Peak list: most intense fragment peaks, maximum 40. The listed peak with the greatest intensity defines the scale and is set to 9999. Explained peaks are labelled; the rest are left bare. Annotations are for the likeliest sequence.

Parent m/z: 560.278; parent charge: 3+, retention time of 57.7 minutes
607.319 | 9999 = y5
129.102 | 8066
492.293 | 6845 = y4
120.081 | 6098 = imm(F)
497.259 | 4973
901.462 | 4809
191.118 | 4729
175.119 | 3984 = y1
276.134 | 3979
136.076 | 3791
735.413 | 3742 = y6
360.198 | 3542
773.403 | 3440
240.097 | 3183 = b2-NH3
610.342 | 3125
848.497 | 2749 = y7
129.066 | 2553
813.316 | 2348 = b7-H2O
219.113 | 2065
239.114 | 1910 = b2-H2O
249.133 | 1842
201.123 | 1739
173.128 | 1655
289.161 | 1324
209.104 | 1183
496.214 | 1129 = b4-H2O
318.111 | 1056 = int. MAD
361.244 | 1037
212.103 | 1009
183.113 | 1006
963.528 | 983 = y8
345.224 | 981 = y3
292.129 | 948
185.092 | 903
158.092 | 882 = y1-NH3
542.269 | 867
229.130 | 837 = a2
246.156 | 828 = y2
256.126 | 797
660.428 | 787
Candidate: QQQEMADLKDFVAR
Estimated probability: 99%
Modifications: none; Calculated monoisotopic mass: 1677.8145 Da

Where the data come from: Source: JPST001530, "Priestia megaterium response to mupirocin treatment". Sample species: Priestia megaterium NBRC 15308 = ATCC 14581. The sample: strain: NBRC 15308 (ATCC 14581). The enzyme used for digestion was trypsin. The measurements were made on Q Exactive.